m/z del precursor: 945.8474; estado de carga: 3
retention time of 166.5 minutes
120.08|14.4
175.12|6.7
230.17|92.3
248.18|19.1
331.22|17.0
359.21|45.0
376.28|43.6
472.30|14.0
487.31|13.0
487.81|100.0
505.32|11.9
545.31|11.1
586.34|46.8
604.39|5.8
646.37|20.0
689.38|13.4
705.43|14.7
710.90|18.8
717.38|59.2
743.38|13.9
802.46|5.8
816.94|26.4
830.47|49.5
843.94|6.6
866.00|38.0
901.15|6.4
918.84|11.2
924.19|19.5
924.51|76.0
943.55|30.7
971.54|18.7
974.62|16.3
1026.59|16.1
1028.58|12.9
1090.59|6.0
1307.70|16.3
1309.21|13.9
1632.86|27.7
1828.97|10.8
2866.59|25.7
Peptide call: (+229.16)-ELNMIIM(+15.99)LPDETTDLRTVEK(+229.16)
Match confidence: 99%
Molecular formula: C117[13C]8H213N27[15N]2O40S2 | Calculated mass: 2834.5175 Da | Error: +1.0 ppm | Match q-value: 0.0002 | Measured neutral mass: 2834.520 Da | Order not fixed by the main ion series: P9-D10, T12-D14, L15-R16
Marked peaks: 487.81 is y6++, 230.17 is whole tag, 924.51 is parent-CH4SO+++, 717.38 is b4, 830.47 is b5, 586.34 is b3, 359.21 is b1, 376.28 is y1, 943.55 is b6, 1632.86 is y12, 816.94 is y12++, 646.37 is y9++, 710.90 is y10++, 331.22 is a1, 974.62 is y6, 1026.59 is b7-CH4SO, 705.43 is y4, 472.30 is b2, 689.38 is a4, 487.31 is y2-H2O, 505.32 is y2, 1090.59 is b7, 604.39 is y3

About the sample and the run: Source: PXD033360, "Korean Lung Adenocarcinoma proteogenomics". In terms of species, the sample is from Homo sapiens. Experimental condition: material: lung tissue; clinical group: never-smoker lung adenocarcinoma without EGFR or ALK alteration; extract: tryptic peptides, high-pH reversed-phase fraction, global proteome; fraction: 16. enzyme=trypsin. Spectra from Q Exactive, fragmentation method HCD.